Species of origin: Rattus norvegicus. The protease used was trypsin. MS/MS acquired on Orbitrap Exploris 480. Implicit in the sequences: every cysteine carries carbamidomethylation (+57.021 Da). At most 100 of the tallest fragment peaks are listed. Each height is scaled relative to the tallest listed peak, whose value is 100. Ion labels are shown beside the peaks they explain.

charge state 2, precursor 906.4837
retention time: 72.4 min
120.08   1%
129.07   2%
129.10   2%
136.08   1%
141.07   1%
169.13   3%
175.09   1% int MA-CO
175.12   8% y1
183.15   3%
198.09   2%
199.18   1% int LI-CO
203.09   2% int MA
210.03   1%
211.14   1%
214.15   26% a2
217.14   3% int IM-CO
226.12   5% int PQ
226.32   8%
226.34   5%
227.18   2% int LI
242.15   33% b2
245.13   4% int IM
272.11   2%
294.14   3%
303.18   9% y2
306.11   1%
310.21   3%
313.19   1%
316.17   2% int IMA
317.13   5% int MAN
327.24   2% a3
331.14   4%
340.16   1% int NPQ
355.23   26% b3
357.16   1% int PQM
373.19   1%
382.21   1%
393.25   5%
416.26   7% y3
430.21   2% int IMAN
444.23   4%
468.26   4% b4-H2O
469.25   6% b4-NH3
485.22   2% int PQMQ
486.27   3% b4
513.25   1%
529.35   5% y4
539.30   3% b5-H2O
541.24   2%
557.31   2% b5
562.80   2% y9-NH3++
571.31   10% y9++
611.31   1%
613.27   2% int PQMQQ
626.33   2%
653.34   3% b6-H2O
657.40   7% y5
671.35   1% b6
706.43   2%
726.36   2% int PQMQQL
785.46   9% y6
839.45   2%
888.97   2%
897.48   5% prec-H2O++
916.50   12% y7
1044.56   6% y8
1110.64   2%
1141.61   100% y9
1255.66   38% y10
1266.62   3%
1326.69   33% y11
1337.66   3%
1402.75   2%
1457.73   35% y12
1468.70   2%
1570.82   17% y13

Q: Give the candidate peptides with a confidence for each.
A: QLIMANPQMQQLIQR
Confidence in the match: high